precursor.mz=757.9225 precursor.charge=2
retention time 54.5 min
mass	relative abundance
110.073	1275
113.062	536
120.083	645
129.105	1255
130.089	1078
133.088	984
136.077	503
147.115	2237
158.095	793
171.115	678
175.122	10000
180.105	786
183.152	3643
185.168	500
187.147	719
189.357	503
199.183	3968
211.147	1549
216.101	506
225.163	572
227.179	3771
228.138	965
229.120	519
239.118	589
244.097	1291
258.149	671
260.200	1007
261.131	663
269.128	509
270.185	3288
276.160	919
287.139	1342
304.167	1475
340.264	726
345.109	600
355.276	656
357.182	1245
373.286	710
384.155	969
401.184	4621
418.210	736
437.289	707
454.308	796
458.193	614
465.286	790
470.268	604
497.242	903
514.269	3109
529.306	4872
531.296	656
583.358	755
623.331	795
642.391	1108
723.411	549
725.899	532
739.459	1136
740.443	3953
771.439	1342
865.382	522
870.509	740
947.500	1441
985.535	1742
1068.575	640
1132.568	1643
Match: LGVIM(+15.99)DVELPGVEK [0.99]
Molecular formula: C67H115N15O22S
Calculated mass: 1513.8062 Da
Error: +16.0 ppm
Matched intensity: 26%
Bonds covered: 10 of 13
Neutral mass: 1513.830 Da
Stretches of unproven order: L1-G2, P10-V12
Peak identities: 147.12 y1 | 276.16 y2 | 529.31 y5 | 642.39 y6 | 771.44 y7 | 870.51 y8 | 985.54 y9 | 1132.57 y10 | 623.33 y11++ | 171.12 b2 | 270.19 b3 | 129.11 y1-H2O | 130.09 y1-NH3 | 258.15 y2-H2O | 1068.58 y10-CH4SO

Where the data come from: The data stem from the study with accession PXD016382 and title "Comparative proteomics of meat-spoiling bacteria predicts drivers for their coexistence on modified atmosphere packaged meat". Conditions of this sample: material: bacterial cells; medium: meat simulation medium; time: exponential growth phase. Enzyme: trypsin. Acquisition: HCD on Q Exactive HF-X.